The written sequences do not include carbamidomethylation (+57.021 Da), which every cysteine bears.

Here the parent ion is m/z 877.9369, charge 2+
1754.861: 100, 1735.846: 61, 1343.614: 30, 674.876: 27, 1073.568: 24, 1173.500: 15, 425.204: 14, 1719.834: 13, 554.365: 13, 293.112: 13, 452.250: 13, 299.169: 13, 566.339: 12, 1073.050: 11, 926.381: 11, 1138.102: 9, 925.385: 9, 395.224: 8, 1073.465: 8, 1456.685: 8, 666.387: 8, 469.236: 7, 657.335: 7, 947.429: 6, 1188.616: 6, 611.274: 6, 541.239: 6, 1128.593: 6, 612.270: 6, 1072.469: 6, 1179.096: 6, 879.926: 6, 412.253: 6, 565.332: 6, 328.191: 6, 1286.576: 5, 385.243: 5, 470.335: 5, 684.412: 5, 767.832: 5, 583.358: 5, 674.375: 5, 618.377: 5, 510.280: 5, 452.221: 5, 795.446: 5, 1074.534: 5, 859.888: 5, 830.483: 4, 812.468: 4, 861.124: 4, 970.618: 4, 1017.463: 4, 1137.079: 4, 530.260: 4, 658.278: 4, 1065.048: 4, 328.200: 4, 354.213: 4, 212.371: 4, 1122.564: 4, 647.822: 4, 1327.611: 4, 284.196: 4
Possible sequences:
- QGLLGLTFANEADYDK (confident, 99%)
Formula: C78H119N19O27
Theoretical neutral mass: 1753.8523 Da
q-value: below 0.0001
Measured neutral mass: 1753.859 Da
Residues the ladder does not order: Q1-L3, A9-E11, A12-D13, Y14-K16
Interpreted peaks:
284.196: internal GLL
299.169: b3
385.243: internal LGLT
395.224: b4-NH3
412.253: b4
425.204: y3
452.250: b5-NH3
565.332: b6-NH3
611.274: y5
666.387: b7-NH3
812.468: b8-H2O
830.483: b8
925.385: y8
1072.469: y9
1173.500: y10
1286.576: y11
1343.614: y12
1456.685: y13
1754.861: parent

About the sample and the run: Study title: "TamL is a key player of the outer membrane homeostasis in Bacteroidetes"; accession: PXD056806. Source organism: Flavobacterium johnsoniae. Experimental condition: medium: CYE medium. The protein sample was treated with trypsin for digestion. For these measurements the instrument was timsTOF Pro.